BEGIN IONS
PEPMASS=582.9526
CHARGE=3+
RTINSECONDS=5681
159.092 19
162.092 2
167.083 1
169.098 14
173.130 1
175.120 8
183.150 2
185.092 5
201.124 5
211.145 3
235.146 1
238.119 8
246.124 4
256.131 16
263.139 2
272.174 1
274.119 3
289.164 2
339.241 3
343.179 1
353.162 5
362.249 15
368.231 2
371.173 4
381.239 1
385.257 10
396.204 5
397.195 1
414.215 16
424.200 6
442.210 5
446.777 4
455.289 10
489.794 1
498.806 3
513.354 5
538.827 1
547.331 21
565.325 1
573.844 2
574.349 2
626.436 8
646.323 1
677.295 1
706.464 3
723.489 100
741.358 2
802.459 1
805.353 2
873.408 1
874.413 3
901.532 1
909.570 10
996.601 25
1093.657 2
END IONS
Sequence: LSPALSELMGAEEM[+15.9949]PR
Probability correct: 90%
Mods: oxidation on M14; Chemical formula: C73H123N19O26S2; Share of listed intensity explained: 5%; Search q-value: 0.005; Residues whose order the peaks leave open: L1-S2, P3-M9, G10-A11, E12-M14
Peak identities: 173.130 = a2 | 175.120 = y1 | 201.124 = b2 | 272.174 = y2 | 677.295 = y5 | 741.358 = y7-64 | 805.353 = y7

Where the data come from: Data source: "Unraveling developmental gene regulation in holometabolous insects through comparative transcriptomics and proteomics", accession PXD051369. Sample origin: Bombyx mori. Sample details: material: whole animal; time: pupa, day 3 post-pupation; stage: pupa. Protein digestion was performed with trypsin. Spectra were recorded on Orbitrap Exploris 480 using HCD fragmentation.